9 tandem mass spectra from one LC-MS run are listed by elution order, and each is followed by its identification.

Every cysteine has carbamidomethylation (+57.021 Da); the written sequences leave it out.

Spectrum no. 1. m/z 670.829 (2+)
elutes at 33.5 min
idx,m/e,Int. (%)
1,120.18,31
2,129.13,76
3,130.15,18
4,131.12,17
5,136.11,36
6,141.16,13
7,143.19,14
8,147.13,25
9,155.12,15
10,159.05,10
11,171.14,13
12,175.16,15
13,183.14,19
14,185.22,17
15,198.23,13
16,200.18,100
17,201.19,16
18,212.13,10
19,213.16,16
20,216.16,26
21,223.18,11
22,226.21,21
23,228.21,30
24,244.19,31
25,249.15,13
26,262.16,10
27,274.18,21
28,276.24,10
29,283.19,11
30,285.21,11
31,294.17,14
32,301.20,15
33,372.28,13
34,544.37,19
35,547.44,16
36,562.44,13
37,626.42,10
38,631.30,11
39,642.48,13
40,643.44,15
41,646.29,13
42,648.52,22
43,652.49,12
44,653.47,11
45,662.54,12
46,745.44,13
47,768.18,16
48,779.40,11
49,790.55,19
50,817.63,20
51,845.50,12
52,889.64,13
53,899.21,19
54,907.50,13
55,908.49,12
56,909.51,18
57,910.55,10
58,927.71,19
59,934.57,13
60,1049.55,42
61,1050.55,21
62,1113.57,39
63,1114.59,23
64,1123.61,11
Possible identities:
1. NIGFNM(ox)TGTLEK | 0.99
Modifications: oxidation on M6
Intensity explained: 36%
Neutral mass: 1339.643 Da
Fragment matches:
y1 +K	147.13
y2 +E	276.24
y5 +GTL	547.44
y6 +T	648.52
y8 +NM(ox)	909.51
y10 +GF	1113.57
b2 +NI	228.21
b3 +G	285.21
y1-H2O	129.13
y3-NH3	372.28
b9-H2O	934.57
a2	200.18
Imm-F	120.18
y8 M+1	910.55
y10 M+1	1114.59

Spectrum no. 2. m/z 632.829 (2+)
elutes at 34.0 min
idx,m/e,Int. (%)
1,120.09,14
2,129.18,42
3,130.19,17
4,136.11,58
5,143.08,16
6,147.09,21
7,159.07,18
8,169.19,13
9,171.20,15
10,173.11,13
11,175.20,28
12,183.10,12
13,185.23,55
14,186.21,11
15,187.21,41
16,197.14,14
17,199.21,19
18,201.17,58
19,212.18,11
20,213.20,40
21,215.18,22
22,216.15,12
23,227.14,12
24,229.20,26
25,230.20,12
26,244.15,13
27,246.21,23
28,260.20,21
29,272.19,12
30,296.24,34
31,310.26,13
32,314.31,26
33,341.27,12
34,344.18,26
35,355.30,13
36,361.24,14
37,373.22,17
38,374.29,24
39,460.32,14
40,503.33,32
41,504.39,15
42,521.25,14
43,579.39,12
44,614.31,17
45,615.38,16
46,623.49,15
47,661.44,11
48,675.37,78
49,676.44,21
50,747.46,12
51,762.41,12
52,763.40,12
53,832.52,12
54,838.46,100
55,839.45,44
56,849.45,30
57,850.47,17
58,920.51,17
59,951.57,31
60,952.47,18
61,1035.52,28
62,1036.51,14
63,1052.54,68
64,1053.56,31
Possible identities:
1. VLTLYGDEAQR | 0.99
Modifications: none
Intensity explained: 48%
Neutral mass: 1263.643 Da
Fragment matches:
y1 +R	175.20
y3 +AQ	374.29
y4 +E	503.33
y6 +GD	675.37
y7 +Y	838.46
y8 +L	951.57
y9 +T	1052.54
b2 +VL	213.20
b3 +T	314.31
b7	762.41
y9-NH3	1035.52
b3-H2O	296.24
a2	185.23
Imm-Y	136.11
y6 M+1	676.44
y7 M+1	839.45
y8 M+1	952.47
y9-NH3 M+1	1036.51
y9 M+1	1053.56

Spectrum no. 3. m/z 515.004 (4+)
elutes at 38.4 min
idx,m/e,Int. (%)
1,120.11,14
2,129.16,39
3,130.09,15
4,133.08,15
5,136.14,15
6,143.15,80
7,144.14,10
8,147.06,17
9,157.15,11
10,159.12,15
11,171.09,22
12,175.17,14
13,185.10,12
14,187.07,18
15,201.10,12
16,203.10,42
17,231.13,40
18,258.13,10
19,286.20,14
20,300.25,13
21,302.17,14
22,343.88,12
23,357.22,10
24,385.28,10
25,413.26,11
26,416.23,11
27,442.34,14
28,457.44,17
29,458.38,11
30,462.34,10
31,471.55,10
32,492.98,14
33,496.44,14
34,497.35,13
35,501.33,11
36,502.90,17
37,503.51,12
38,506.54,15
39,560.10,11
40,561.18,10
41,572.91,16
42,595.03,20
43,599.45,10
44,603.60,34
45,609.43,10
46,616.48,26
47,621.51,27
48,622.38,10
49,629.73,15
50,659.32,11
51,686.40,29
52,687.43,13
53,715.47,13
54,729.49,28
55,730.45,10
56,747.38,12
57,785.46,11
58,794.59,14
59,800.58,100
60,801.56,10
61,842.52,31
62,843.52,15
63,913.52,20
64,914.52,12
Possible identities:
1. GLDAIKDEACAAGVSHDISK | 0.99
Modifications: only the fixed ones
Intensity explained: 33%
Neutral mass: 2055.987 Da
Fragment matches:
y1 +K	147.06
y4 +DIS	462.34
y6 +SH	686.40
y6++	343.88
y7 +V	785.46
y10++ +AAG	492.98
y15++	794.59
b2 +GL	171.09
b3 +D	286.20
b4 +A	357.22
y1-H2O	129.16
a2	143.15
a5	442.34
b9++ or y9++	457.44
y11++ or b11++	572.91
y8 or b8	842.52
y9 or b9	913.52
y6 M+1	687.43

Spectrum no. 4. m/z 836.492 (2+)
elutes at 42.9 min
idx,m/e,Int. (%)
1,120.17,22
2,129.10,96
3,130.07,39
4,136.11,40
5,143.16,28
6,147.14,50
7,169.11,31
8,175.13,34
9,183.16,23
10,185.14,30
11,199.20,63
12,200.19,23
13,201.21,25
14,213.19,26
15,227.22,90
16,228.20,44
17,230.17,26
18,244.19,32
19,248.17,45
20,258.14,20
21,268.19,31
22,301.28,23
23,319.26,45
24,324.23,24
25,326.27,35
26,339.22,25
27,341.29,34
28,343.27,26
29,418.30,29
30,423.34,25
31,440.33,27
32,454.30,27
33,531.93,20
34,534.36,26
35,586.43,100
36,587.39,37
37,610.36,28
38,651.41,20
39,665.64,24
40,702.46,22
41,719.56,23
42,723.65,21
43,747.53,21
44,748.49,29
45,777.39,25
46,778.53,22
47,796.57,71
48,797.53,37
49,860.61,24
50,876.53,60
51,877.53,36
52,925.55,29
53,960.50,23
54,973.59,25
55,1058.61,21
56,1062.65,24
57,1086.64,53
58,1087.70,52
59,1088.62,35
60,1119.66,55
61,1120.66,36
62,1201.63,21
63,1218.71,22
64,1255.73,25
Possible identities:
1. LLVQVGHEPIPAVATK | 0.99
Modifications: none
Intensity explained: 57%
Neutral mass: 1670.969 Da
Fragment matches:
y1 +K	147.14
y2 +T	248.17
y3 +A	319.26
y4 +V	418.30
y6 +PA	586.43
y8 +PI	796.57
y9 +E	925.55
y10 +H	1062.65
y10++	531.93
y11 +G	1119.66
y12 +V	1218.71
y14++ +VQ	723.65
b2 +LL	227.22
b3 +V	326.27
b4 +Q	454.30
b6 +VG	610.36
b7 +H	747.53
b8 +E	876.53
b9 +P	973.59
b10 +I	1086.64
y1-H2O	129.10
y2-H2O	230.17
y3-H2O	301.28
y12-NH3	1201.63
a2	199.20
a7	719.56
y6 M+1	587.39
y8 M+1	797.53
b8 M+1	877.53
y11 M+1	1120.66

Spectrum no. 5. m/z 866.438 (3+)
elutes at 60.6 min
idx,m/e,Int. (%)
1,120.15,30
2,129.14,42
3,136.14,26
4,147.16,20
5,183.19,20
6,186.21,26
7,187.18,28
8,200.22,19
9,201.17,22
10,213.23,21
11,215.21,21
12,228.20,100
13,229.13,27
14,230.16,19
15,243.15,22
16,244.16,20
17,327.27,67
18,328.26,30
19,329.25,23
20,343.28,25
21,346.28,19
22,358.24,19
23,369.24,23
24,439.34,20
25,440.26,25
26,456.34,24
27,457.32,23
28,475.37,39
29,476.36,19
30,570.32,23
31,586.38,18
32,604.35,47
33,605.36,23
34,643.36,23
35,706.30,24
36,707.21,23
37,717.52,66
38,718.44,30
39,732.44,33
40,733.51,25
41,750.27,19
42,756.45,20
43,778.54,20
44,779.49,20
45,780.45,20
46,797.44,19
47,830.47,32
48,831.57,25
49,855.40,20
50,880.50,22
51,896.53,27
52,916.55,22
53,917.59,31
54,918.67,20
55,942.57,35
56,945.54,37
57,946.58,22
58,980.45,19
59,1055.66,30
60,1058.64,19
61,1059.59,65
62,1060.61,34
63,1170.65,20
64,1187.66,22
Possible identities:
1. INVLENNVGELNTQNDILEEQAK | 0.99
Modifications: none
Intensity explained: 47%
Neutral mass: 2596.292 Da
Fragment matches:
y1 +K	147.16
y3 +QA	346.28
y4 +E	475.37
y5 +E	604.35
y6 +L	717.52
y7 +I	830.47
y8 +D	945.54
y9 +N	1059.59
y10 +Q	1187.66
b2 +IN	228.20
b3 +V	327.27
b4 +L	440.26
b7 +ENN	797.44
b8 +V	896.53
y1-H2O	129.14
y2-NH3	201.17
y5-H2O	586.38
y10-NH3	1170.65
b7-NH3	780.45
a2 or y2-H2O	200.22
y5 M+1	605.36
y6 M+1	718.44
y8 M+1	946.58
y9 M+1	1060.61

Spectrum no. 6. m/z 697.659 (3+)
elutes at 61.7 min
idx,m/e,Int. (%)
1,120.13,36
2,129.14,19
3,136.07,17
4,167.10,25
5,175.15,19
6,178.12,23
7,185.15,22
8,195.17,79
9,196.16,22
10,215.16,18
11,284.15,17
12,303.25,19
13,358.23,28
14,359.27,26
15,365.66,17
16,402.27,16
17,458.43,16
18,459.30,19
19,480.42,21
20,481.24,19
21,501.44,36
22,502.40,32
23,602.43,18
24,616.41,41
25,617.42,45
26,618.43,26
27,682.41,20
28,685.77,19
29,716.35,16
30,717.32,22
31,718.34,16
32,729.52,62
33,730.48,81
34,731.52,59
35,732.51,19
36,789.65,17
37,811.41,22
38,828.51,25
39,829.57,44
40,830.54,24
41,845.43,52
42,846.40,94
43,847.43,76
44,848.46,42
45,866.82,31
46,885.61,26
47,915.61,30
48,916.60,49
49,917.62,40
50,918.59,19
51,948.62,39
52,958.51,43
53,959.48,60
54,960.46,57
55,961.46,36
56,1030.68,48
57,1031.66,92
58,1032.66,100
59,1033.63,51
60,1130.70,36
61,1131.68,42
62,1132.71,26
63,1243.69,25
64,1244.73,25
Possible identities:
1. SSGRVDDEDGGGGWRISGQR | 0.99
Modifications: none
Intensity explained: 17%
Neutral mass: 2089.955 Da
Fragment matches:
y2 +QR	303.25
y6	716.35
y8 +GW	959.48
y8++	480.42
y11 +GGG	1130.70
b6	602.43
b7 +D	717.32
b8 +E	846.40
b17++	866.82
b8-H2O	828.51
y1 or b2	175.15
a5 or y13+++	459.30

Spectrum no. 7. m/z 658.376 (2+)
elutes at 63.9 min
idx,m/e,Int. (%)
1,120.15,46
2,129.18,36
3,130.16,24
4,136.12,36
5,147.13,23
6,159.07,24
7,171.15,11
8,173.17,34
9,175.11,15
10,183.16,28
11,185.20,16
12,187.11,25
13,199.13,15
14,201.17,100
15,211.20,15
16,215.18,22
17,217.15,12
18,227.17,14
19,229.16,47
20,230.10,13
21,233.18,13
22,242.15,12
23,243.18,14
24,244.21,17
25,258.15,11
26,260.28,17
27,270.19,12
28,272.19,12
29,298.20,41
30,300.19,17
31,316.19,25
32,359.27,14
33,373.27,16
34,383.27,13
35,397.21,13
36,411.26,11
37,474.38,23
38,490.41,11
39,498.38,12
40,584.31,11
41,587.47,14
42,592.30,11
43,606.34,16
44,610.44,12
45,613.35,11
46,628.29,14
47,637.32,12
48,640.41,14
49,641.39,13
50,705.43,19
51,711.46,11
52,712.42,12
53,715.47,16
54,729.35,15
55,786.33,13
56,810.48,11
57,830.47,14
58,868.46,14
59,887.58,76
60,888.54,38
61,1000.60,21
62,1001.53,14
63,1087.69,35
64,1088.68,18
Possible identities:
1. DLSLGDQITLLK | 0.99
Modifications: none
Intensity explained: 50%
Neutral mass: 1314.737 Da
Fragment matches:
y1 +K	147.13
y2 +L	260.28
y3 +L	373.27
y4 +T	474.38
y5 +I	587.47
y6 +Q	715.47
y7 +D	830.47
y8 +G	887.58
y9 +L	1000.60
y10 +S	1087.69
b2 +DL	229.16
b3 +S	316.19
b7	729.35
y1-H2O	129.18
y2-H2O	242.15
y2-NH3	243.18
b2-H2O	211.20
b3-H2O	298.20
b4-H2O	411.26
b7-H2O	711.46
b7-NH3	712.42
a2	201.17
y8 M+1	888.54
y9 M+1	1001.53
y10 M+1	1088.68

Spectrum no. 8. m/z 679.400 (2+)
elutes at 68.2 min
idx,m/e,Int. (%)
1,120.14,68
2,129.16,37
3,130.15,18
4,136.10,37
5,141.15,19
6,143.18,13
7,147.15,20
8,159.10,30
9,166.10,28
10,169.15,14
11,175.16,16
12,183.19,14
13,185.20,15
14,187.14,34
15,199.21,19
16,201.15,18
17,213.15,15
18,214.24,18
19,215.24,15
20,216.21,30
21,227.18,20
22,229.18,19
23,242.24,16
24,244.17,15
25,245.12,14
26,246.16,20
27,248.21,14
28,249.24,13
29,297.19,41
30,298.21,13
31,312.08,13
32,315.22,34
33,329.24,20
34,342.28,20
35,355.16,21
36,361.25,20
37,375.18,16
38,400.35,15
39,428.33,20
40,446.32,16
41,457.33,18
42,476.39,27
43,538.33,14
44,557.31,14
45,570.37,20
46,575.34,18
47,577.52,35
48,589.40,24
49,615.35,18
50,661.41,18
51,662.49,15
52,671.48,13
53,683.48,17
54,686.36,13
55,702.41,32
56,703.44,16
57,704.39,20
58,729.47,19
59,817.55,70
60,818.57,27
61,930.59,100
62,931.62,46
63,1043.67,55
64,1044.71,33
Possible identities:
1. VSQIIDLLDLTK | 0.99
Modifications: none
Intensity explained: 46%
Neutral mass: 1356.785 Da
Fragment matches:
y1 +K	147.15
y2 +T	248.21
y3 +L	361.25
y4 +D	476.39
y5 +L	589.40
y6 +L	702.41
y7 +D	817.55
y8 +I	930.59
y9 +I	1043.67
b2 +VS	187.14
b3 +Q	315.22
b4 +I	428.33
y1-H2O	129.16
b2-H2O	169.15
b3-H2O	297.19
a2	159.10
a4 or y7-H2O++	400.35
y6 M+1	703.44
y7 M+1	818.57
y8 M+1	931.62
y9 M+1	1044.71

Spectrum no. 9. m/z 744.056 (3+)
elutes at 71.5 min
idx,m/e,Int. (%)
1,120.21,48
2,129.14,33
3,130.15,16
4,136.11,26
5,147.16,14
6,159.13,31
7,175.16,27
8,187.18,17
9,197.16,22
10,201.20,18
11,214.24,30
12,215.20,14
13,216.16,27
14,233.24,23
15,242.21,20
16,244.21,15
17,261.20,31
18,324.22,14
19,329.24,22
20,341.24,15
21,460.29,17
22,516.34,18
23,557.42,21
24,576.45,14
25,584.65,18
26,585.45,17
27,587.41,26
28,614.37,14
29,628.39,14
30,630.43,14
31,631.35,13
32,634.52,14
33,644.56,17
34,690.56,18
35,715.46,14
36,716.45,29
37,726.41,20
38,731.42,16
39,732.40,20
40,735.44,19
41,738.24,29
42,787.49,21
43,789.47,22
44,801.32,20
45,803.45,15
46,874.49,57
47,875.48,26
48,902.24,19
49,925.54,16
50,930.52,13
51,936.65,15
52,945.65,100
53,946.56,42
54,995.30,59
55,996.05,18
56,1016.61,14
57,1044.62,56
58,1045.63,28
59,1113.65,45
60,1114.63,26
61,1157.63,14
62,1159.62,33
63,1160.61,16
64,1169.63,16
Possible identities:
1. QLVSSDELAKDVASAEALIDR | 0.99
Modifications: none
Intensity explained: 48%
Neutral mass: 2229.146 Da
Fragment matches:
y1 +R	175.16
y4 +LID	516.34
y5 +A	587.41
y6 +E	716.45
y7 +A	787.49
y8 +S	874.49
y10 +VA	1044.62
y11 +D	1159.62
y12++ +K	644.56
y15++ +ELA	801.32
y17++ +SD	902.24
y19++ +VS	995.30
b2 +QL	242.21
b3 +V	341.24
b6 +SSD	630.43
y18-H2O++	936.65
b3-NH3	324.22
b9-H2O	925.54
b12-H2O++	634.52
a2	214.24
a7	731.42
y18++ or y9	945.65
precursor-H2O+++	738.24
y8 M+1	875.48
y10 M+1	1045.63
y11 M+1	1160.61

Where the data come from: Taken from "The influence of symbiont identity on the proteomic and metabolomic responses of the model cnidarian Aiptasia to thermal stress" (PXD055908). The sample was taken from Exaiptasia diaphana. Recorded for this sample: material: host tissue fraction (symbionts removed). Proteins were subjected to digestion with trypsin. The instrument in this experiment was Orbitrap Fusion Lumos; ions were fragmented by HCD. Fragments were measured at unit resolution, so match them within 0.5 m/z.